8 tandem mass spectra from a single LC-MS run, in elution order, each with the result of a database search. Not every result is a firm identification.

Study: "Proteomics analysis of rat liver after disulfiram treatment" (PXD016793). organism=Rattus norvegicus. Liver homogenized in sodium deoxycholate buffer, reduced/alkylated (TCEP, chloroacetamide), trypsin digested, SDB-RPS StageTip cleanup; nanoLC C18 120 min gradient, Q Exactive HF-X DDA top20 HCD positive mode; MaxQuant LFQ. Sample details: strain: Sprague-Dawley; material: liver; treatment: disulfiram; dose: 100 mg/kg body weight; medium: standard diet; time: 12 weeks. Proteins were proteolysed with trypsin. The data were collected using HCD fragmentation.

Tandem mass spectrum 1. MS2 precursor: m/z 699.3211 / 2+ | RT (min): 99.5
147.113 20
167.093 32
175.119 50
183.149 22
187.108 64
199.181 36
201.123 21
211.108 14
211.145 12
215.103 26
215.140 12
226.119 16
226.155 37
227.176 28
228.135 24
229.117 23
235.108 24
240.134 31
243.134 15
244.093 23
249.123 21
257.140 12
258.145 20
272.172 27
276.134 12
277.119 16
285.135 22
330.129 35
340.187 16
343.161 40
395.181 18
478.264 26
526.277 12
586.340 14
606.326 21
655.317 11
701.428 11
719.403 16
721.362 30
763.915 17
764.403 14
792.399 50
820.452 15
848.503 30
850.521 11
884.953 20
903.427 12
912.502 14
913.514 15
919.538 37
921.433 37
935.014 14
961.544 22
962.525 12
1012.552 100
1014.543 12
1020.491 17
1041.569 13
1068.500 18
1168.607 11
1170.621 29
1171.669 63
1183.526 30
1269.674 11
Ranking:
* DVDFEATW[+31.9898]GAVR 80%
Explained peaks:
147.113 20 ?
167.093 32 ?
175.119 50 y1
183.149 22 ?
187.108 64 a2
199.181 36 ?
201.123 21 ?
211.108 14 ?
211.145 12 ?
215.103 26 b2
215.140 12 ?
226.119 16 ?
226.155 37 ?
227.176 28 ?
228.135 24 internal GAV
229.117 23 ?
235.108 24 ?
240.134 31 ?
243.134 15 ?
244.093 23 ?
249.123 21 ?
257.140 12 ?
258.145 20 ?
272.172 27 ?
276.134 12 ?
277.119 16 ?
285.135 22 ?
330.129 35 b3
340.187 16 ?
343.161 40 ?
395.181 18 ?
478.264 26 ?
526.277 12 ?
586.340 14 ?
606.326 21 ?
655.317 11 ?
701.428 11 ?
719.403 16 ?
721.362 30 y6
763.915 17 ?
764.403 14 ?
792.399 50 y7
820.452 15 ?
848.503 30 ?
850.521 11 ?
884.953 20 ?
903.427 12 y8-H2O
912.502 14 ?
913.514 15 ?
919.538 37 ?
921.433 37 y8
935.014 14 ?
961.544 22 ?
962.525 12 ?
1012.552 100 ?
1014.543 12 ?
1020.491 17 ?
1041.569 13 ?
1068.500 18 y9
1168.607 11 ?
1170.621 29 ?
1171.669 63 ?
1183.526 30 y10
1269.674 11 ?

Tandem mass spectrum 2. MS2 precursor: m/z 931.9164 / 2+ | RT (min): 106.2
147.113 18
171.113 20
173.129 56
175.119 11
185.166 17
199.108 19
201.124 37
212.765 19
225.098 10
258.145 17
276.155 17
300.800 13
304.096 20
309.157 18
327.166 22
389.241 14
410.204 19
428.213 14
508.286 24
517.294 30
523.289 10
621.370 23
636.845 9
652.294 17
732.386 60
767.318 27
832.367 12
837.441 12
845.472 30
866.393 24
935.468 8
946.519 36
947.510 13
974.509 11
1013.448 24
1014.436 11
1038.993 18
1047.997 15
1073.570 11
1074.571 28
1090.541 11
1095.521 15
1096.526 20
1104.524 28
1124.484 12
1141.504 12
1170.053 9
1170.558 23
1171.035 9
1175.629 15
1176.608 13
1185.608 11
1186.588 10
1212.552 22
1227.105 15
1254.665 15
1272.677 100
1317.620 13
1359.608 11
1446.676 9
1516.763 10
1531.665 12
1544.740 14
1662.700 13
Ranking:
* TVMGDFAQFVDK[+57.0215]C[+57.0215]C[+57.0215]K 75%
Explained peaks:
147.113 18 y1
171.113 20 ?
173.129 56 a2
175.119 11 ?
185.166 17 ?
199.108 19 ?
201.124 37 b2
212.765 19 ?
225.098 10 ?
258.145 17 ?
276.155 17 ?
300.800 13 ?
304.096 20 internal MGD
309.157 18 ?
327.166 22 ?
389.241 14 ?
410.204 19 ?
428.213 14 ?
508.286 24 ?
517.294 30 ?
523.289 10 ?
621.370 23 ?
636.845 9 ?
652.294 17 y4
732.386 60 ?
767.318 27 y5
832.367 12 b8-H2O
837.441 12 ?
845.472 30 ?
866.393 24 y6
935.468 8 ?
946.519 36 ?
947.510 13 ?
974.509 11 ?
1013.448 24 y7
1014.436 11 ?
1038.993 18 ?
1047.997 15 ?
1073.570 11 ?
1074.571 28 ?
1090.541 11 ?
1095.521 15 ?
1096.526 20 b10
1104.524 28 ?
1124.484 12 y8-NH3
1141.504 12 y8
1170.053 9 ?
1170.558 23 ?
1171.035 9 ?
1175.629 15 ?
1176.608 13 ?
1185.608 11 ?
1186.588 10 ?
1212.552 22 y9
1227.105 15 ?
1254.665 15 ?
1272.677 100 ?
1317.620 13 ?
1359.608 11 y10
1446.676 9 ?
1516.763 10 ?
1531.665 12 y12
1544.740 14 ?
1662.700 13 y13

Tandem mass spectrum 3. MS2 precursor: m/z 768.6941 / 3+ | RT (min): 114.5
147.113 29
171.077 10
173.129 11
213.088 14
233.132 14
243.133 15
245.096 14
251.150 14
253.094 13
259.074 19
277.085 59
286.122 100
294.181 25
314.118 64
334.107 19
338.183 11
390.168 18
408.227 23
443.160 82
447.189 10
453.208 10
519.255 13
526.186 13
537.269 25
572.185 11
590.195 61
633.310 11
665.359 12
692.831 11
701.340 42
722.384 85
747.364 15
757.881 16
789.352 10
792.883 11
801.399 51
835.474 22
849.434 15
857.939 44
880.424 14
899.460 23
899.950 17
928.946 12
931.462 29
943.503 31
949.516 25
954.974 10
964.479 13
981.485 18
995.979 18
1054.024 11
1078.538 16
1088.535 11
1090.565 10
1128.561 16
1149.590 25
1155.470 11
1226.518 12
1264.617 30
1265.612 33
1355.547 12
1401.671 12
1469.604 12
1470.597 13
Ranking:
* C[+39.9949]GIEM[+15.9949]LSLHDAENLGKENFK 70%
Explained peaks:
147.113 29 y1
171.077 10 ?
173.129 11 ?
213.088 14 ?
233.132 14 ?
243.133 15 internal IE
245.096 14 ?
251.150 14 internal LH
253.094 13 internal HD
259.074 19 internal EM[+15.9949]-H2O
277.085 59 internal EM[+15.9949]
286.122 100 a3
294.181 25 y2
314.118 64 b3
334.107 19 ?
338.183 11 internal SLH
390.168 18 internal IEM[+15.9949]
408.227 23 y3
443.160 82 b4
447.189 10 internal GIEM[+15.9949]
453.208 10 internal SLHD
519.255 13 y4-H2O
526.186 13 ?
537.269 25 y4
572.185 11 b5-H2O
590.195 61 b5
633.310 11 ?
665.359 12 y5
692.831 11 y12-NH3²⁺
701.340 42 y12²⁺
722.384 85 y6
747.364 15 parent-CH4SO³⁺
757.881 16 y13²⁺
789.352 10 ?
792.883 11 y14-NH3²⁺
801.399 51 y14²⁺
835.474 22 y7
849.434 15 y15-NH3²⁺
857.939 44 y15²⁺
880.424 14 ?
899.460 23 y16-CH4SO²⁺
899.950 17 ?
928.946 12 ?
931.462 29 y16²⁺
943.503 31 ?
949.516 25 y8
954.974 10 ?
964.479 13 ?
981.485 18 ?
995.979 18 y17²⁺
1054.024 11 ?
1078.538 16 y9
1088.535 11 ?
1090.565 10 ?
1128.561 16 ?
1149.590 25 y10
1155.470 11 b10
1226.518 12 b11
1264.617 30 y11
1265.612 33 y11 isotope
1355.547 12 b12
1401.671 12 y12
1469.604 12 b13
1470.597 13 b13 isotope

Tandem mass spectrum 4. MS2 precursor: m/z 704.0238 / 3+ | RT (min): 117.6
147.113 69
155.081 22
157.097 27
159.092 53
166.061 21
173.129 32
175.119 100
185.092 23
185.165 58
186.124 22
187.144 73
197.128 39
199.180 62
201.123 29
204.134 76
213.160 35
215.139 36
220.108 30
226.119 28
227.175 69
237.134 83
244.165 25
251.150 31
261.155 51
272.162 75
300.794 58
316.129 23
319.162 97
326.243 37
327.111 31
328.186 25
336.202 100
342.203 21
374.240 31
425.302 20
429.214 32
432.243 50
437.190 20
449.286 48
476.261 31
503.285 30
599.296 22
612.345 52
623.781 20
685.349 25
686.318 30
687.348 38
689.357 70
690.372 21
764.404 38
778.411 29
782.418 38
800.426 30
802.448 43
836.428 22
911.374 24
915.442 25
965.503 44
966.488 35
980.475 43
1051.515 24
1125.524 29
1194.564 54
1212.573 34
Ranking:
* VHVLYSTPSC[+57.0215]YLWELNK isolated at M+1 99%
Mods: carbamidomethylation on C10 | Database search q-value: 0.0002 | Taxon: Rattus norvegicus
Explained peaks:
147.113 69 y1
155.081 22 ?
157.097 27 ?
159.092 53 W immonium
166.061 21 ?
173.129 32 ?
175.119 100 ?
185.092 23 ?
185.165 58 ?
186.124 22 ?
187.144 73 ?
197.128 39 ?
199.180 62 ?
201.123 29 ?
204.134 76 ?
213.160 35 ?
215.139 36 ?
220.108 30 ?
226.119 28 ?
227.175 69 ?
237.134 83 b2
244.165 25 ?
251.150 31 ?
261.155 51 y2
272.162 75 ?
300.794 58 ?
316.129 23 ?
319.162 97 ?
326.243 37 ?
327.111 31 ?
328.186 25 ?
336.202 100 b3
342.203 21 ?
374.240 31 y3
425.302 20 ?
429.214 32 internal LWE
432.243 50 ?
437.190 20 ?
449.286 48 b4
476.261 31 ?
503.285 30 y4
599.296 22 ?
612.345 52 b5
623.781 20 ?
685.349 25 ?
686.318 30 ?
687.348 38 ?
689.357 70 y5
690.372 21 ?
764.404 38 ?
778.411 29 ?
782.418 38 b7-H2O
800.426 30 b7
802.448 43 y6
836.428 22 ?
911.374 24 ?
915.442 25 ?
965.503 44 y7
966.488 35 b9-H2O
980.475 43 ?
1051.515 24 ?
1125.524 29 y8
1194.564 54 y9-H2O
1212.573 34 y9

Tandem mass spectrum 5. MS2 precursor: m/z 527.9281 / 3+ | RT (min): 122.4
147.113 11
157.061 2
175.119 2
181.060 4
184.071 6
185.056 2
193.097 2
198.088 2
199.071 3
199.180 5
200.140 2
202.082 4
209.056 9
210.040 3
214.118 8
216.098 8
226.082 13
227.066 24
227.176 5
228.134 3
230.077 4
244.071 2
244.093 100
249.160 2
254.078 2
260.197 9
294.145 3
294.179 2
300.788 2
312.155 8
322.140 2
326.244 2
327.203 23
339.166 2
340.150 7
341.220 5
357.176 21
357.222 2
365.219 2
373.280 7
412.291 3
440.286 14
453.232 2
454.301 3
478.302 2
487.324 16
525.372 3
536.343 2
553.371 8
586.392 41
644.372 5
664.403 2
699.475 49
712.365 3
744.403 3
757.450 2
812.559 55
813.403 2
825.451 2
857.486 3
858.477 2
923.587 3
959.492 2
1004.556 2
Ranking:
* NN[+0.9840]GAGYFLEHLAFK 75%
* N[+0.9840]NGAGYFLEHLAFK 10%
Taxon: Rattus norvegicus
Explained peaks (best match):
147.113 11 y1
157.061 2 ?
175.119 2 ?
181.060 4 ?
184.071 6 ?
185.056 2 ?
193.097 2 ?
198.088 2 ?
199.071 3 ?
199.180 5 ?
200.140 2 ?
202.082 4 a2
209.056 9 ?
210.040 3 ?
214.118 8 ?
216.098 8 ?
226.082 13 ?
227.066 24 ?
227.176 5 ?
228.134 3 ?
230.077 4 b2
244.071 2 ?
244.093 100 ?
249.160 2 ?
254.078 2 ?
260.197 9 ?
294.145 3 ?
294.179 2 y2
300.788 2 ?
312.155 8 ?
322.140 2 ?
326.244 2 ?
327.203 23 ?
339.166 2 ?
340.150 7 ?
341.220 5 ?
357.176 21 ?
357.222 2 ?
365.219 2 y3
373.280 7 ?
412.291 3 ?
440.286 14 ?
453.232 2 ?
454.301 3 ?
478.302 2 y4
487.324 16 ?
525.372 3 ?
536.343 2 ?
553.371 8 ?
586.392 41 ?
644.372 5 ?
664.403 2 ?
699.475 49 ?
712.365 3 ?
744.403 3 y6
757.450 2 ?
812.559 55 ?
813.403 2 ?
825.451 2 ?
857.486 3 y7
858.477 2 ?
923.587 3 ?
959.492 2 ?
1004.556 2 y8

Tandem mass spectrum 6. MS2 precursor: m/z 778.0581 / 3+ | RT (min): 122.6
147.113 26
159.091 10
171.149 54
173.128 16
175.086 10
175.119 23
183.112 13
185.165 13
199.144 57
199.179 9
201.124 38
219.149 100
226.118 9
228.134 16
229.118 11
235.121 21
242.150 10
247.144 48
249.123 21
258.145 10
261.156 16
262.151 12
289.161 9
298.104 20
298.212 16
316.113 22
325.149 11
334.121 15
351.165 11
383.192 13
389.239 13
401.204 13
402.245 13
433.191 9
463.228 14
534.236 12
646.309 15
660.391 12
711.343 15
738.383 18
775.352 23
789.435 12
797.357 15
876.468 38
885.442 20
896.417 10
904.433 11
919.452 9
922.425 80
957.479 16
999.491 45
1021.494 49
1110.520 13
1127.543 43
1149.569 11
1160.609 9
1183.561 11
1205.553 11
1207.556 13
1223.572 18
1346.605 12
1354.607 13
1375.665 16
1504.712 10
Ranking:
* FVFTPHVEPEC[+57.0215]LSESAILQ[+0.9840]K 98%
Mods: carbamidomethylation on C11 and deamidation on Q19 | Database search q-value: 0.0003 | Taxon: Rattus norvegicus
Explained peaks:
147.113 26 y1
159.091 10 ?
171.149 54 ?
173.128 16 ?
175.086 10 ?
175.119 23 ?
183.112 13 ?
185.165 13 ?
199.144 57 ?
199.179 9 ?
201.124 38 ?
219.149 100 a2
226.118 9 ?
228.134 16 ?
229.118 11 ?
235.121 21 ?
242.150 10 ?
247.144 48 b2
249.123 21 ?
258.145 10 y2-H2O
261.156 16 ?
262.151 12 ?
289.161 9 ?
298.104 20 ?
298.212 16 internal AIL
316.113 22 ?
325.149 11 ?
334.121 15 ?
351.165 11 ?
383.192 13 ?
389.239 13 y3
401.204 13 internal ESAI
402.245 13 ?
433.191 9 ?
463.228 14 internal PHVE
534.236 12 ?
646.309 15 ?
660.391 12 y6
711.343 15 ?
738.383 18 ?
775.352 23 ?
789.435 12 y7
797.357 15 ?
876.468 38 y8
885.442 20 ?
896.417 10 ?
904.433 11 ?
919.452 9 y16²⁺
922.425 80 ?
957.479 16 b8
999.491 45 ?
1021.494 49 ?
1110.520 13 ?
1127.543 43 ?
1149.569 11 y10
1160.609 9 ?
1183.561 11 b10
1205.553 11 ?
1207.556 13 ?
1223.572 18 ?
1346.605 12 ?
1354.607 13 ?
1375.665 16 y12
1504.712 10 y13

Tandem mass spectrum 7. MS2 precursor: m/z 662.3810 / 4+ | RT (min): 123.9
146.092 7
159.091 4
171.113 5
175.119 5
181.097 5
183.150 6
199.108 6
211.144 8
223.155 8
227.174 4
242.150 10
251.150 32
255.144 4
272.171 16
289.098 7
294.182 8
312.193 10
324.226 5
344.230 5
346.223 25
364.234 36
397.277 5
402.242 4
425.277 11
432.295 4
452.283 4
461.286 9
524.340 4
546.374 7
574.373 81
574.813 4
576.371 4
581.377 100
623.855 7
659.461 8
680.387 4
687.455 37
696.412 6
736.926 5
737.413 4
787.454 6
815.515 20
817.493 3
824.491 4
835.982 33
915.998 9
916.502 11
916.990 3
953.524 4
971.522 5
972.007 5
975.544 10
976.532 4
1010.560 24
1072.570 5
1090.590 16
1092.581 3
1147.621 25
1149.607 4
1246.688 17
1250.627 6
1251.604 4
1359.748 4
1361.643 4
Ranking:
* HLLPLIQC[+57.0215]PTLIVHGEKDPLVPR isolated at M+1 99%
Mods: carbamidomethylation on C8 | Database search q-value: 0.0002 | Taxon: Rattus norvegicus
Explained peaks:
146.092 7 ?
159.091 4 ?
171.113 5 internal PT-CO
175.119 5 y1
181.097 5 internal PT-H2O
183.150 6 internal LP-CO
199.108 6 internal PT
211.144 8 internal LP
223.155 8 a2
227.174 4 internal LL
242.150 10 internal IQ
251.150 32 b2
255.144 4 y2-NH3
272.171 16 y2
289.098 7 internal QC[+57.0215]
294.182 8 internal PTL-H2O
312.193 10 internal PTL
324.226 5 internal LLP
344.230 5 b6²⁺
346.223 25 b3-H2O
364.234 36 b3
397.277 5 ?
402.242 4 ?
425.277 11 internal PTLI
432.295 4 ?
452.283 4 internal PLIQ
461.286 9 b4
524.340 4 internal PTLIV
546.374 7 a5
574.373 81 b5
574.813 4 ?
576.371 4 ?
581.377 100 y5
623.855 7 y11²⁺
659.461 8 a6
680.387 4 y12²⁺
687.455 37 b6
696.412 6 ?
736.926 5 y13²⁺
737.413 4 ?
787.454 6 y14²⁺
815.515 20 b7
817.493 3 ?
824.491 4 y7
835.982 33 y15²⁺
915.998 9 y16²⁺
916.502 11 y16²⁺ isotope
916.990 3 ?
953.524 4 ?
971.522 5 y17-NH3²⁺
972.007 5 ?
975.544 10 b8
976.532 4 ?
1010.560 24 y9
1072.570 5 ?
1090.590 16 ?
1092.581 3 ?
1147.621 25 y10
1149.607 4 ?
1246.688 17 y11
1250.627 6 ?
1251.604 4 ?
1359.748 4 ?
1361.643 4 ?

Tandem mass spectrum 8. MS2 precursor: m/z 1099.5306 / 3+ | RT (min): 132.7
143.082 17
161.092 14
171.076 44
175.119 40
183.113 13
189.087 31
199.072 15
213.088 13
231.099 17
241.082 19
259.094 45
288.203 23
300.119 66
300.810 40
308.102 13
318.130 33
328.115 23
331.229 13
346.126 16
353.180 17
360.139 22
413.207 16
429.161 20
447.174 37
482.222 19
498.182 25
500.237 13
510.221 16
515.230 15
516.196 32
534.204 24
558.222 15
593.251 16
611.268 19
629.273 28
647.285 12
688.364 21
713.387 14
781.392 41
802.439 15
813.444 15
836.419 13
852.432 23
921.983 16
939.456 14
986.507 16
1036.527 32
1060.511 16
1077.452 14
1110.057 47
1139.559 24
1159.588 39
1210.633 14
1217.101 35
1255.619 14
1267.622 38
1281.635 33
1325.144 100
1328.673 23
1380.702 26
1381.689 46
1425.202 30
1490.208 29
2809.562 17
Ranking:
* STEESLSEDVFTESELSPIREELPSSELR isolated at M+1 99%
Mods: none | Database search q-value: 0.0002 | Taxon: Rattus norvegicus
Explained peaks:
143.082 17 ?
161.092 14 a2
171.076 44 b2-H2O
175.119 40 y1
183.113 13 ?
189.087 31 b2
199.072 15 ?
213.088 13 internal TE-H2O
231.099 17 internal TE
241.082 19 internal EE-H2O
259.094 45 internal EE
288.203 23 y2
300.119 66 b3-H2O
300.810 40 ?
308.102 13 ?
318.130 33 b3
328.115 23 internal EES-H2O
331.229 13 ?
346.126 16 internal EES
353.180 17 ?
360.139 22 internal TEE
413.207 16 ?
429.161 20 b4-H2O
447.174 37 b4
482.222 19 ?
498.182 25 ?
500.237 13 ?
510.221 16 ?
515.230 15 ?
516.196 32 b5-H2O
534.204 24 b5
558.222 15 ?
593.251 16 ?
611.268 19 ?
629.273 28 b6-H2O
647.285 12 b6
688.364 21 y6
713.387 14 y12²⁺
781.392 41 ?
802.439 15 ?
813.444 15 y14²⁺
836.419 13 ?
852.432 23 ?
921.983 16 ?
939.456 14 ?
986.507 16 ?
1036.527 32 y18²⁺
1060.511 16 ?
1077.452 14 b10
1110.057 47 y19²⁺
1139.559 24 ?
1159.588 39 y20²⁺
1210.633 14 ?
1217.101 35 y21²⁺
1255.619 14 ?
1267.622 38 ?
1281.635 33 y22²⁺
1325.144 100 y23²⁺
1328.673 23 ?
1380.702 26 ?
1381.689 46 y24²⁺
1425.202 30 y25²⁺
1490.208 29 ?
2809.562 17 ?